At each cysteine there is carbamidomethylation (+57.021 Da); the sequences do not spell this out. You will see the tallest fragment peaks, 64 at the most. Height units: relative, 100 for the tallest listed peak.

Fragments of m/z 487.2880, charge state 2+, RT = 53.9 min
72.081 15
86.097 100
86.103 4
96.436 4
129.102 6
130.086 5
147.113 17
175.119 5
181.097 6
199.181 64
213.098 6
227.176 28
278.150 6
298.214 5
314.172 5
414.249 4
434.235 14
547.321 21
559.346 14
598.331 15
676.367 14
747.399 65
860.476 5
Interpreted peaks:
86.097: L/I immonium
175.119: y1
199.181: a2
227.176: b2
298.214: b3
314.172: internal LAE
434.235: y4
547.321: y5
676.367: y6
747.399: y7
860.476: y8
ID: LLAEITGTR - confident
Molecular formula: C42H76N12O14
Calculated monoisotopic mass: 972.5604 Da
Mass error: +1.1 ppm
Matched intensity: 76%
Backbone bonds with an ion: 6 of 8
Residues whose order the peaks leave open: T6-T8

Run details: The sample comes from Microbacterium sp. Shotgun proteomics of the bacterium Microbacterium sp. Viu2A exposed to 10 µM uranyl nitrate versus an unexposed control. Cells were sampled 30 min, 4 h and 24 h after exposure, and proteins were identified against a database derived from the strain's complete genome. Sample details: strain: Viu2A. The peptides come from proteins digested with trypsin. Run on Q Exactive HF.